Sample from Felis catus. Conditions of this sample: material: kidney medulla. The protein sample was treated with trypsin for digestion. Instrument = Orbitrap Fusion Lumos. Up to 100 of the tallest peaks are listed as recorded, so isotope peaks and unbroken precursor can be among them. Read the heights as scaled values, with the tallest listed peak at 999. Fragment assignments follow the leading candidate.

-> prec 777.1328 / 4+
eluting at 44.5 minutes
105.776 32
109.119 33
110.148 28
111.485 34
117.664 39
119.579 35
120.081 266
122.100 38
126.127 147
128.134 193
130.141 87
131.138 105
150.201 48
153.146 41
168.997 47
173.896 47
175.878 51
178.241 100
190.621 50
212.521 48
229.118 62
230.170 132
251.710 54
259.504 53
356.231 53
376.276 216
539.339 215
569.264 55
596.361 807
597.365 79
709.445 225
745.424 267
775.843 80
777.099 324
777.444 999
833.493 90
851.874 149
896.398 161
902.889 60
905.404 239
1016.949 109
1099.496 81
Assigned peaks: 376.276 y1, 539.339 y2, 596.361 y3, 709.445 y4, 229.118 b2, 905.404 b19++, 1099.496 b23++, 896.398 b19-H2O++, 1016.949 b22-H2O++, 120.081 immonium F, 230.170 cleaved tag, 126.127 reporter ion, 128.134 reporter ion, 130.141 reporter ion, 131.138 reporter ion, 597.365 y3 isotope
Interpretation: IDSDGGVSTNHTSHAASTAPSGFAGAIGYK[TMT6plex]
Est. probability: 60%
Not ruled out: none of these, probability 40%
Precursor neutral mass: 3104.502 Da